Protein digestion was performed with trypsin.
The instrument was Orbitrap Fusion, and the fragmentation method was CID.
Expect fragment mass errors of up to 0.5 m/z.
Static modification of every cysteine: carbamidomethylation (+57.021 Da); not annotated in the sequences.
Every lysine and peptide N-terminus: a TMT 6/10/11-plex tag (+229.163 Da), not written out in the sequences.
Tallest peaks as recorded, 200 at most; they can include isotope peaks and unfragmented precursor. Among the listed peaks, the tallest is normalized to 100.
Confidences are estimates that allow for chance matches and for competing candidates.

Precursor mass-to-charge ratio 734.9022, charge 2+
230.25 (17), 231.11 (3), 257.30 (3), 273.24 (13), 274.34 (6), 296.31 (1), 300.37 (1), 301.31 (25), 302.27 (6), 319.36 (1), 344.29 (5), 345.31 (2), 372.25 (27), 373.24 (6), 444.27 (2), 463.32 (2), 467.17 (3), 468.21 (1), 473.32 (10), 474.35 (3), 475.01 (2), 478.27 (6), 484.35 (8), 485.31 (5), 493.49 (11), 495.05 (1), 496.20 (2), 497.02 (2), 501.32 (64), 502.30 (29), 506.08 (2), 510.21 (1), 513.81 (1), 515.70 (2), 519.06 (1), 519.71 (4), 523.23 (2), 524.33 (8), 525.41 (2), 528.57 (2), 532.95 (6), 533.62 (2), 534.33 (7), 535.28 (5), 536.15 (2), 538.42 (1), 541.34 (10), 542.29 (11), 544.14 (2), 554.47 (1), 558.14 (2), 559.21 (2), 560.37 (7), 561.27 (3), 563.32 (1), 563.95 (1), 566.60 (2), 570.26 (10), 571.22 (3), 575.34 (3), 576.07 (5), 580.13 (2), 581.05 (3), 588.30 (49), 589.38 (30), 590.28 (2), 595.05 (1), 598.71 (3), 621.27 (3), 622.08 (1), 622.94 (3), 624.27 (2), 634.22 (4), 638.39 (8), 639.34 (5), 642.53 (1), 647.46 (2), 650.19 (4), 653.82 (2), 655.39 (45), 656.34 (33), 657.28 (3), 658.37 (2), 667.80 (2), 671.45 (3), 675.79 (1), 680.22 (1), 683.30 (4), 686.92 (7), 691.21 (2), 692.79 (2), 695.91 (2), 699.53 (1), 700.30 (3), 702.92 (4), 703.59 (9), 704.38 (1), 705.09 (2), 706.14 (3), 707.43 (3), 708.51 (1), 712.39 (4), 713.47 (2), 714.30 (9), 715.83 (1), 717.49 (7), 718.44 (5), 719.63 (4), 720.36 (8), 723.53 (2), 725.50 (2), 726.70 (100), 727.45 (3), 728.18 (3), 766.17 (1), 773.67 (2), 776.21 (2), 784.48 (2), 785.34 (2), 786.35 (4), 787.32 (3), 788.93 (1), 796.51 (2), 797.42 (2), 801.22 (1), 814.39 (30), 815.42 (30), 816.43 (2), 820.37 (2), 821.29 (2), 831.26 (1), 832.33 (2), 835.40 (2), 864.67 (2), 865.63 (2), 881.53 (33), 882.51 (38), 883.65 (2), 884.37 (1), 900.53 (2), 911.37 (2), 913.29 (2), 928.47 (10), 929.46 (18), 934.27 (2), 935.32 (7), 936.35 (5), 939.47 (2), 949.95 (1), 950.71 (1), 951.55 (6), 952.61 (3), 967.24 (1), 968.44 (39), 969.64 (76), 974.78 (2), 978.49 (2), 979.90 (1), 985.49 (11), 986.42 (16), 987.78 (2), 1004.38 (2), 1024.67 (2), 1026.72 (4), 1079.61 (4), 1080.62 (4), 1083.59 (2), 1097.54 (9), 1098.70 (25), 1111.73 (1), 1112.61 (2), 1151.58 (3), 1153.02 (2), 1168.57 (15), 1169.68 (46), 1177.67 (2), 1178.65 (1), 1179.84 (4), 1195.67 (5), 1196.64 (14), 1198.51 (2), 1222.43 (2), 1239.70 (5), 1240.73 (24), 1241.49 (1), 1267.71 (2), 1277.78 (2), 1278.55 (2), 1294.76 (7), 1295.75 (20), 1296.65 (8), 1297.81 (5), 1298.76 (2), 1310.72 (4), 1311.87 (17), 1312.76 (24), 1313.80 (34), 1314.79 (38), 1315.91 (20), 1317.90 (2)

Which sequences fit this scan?
AAESPENGPIVR
Posterior probability: 0.99

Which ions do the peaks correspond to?
273.24: a1 | 301.31: b1 | 344.29: a2 | 372.25: b2 | 373.24: b2 13C | 473.32: a3 | 484.35: y4 | 501.32: b3 | 524.33: y5-NH3 | 525.41: y5-NH3 13C | 541.34: y5 | 560.37: a4 | 570.26: b4-H2O | 571.22: b4-H2O 13C | 588.30: b4 | 638.39: y6-NH3 | 655.39: y6 | 784.48: y7 | 814.39: b6 | 881.53: y8 | 928.47: b7 | 968.44: y9 | 985.49: b8 | 1079.61: y10-H2O | 1097.54: y10 | 1151.58: y11-NH3 | 1168.57: y11 | 1177.67: b10-H2O | 1195.67: b10 | 1294.76: b11

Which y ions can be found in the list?
y4, y5, y6, y7, y8, y9, y10 and y11.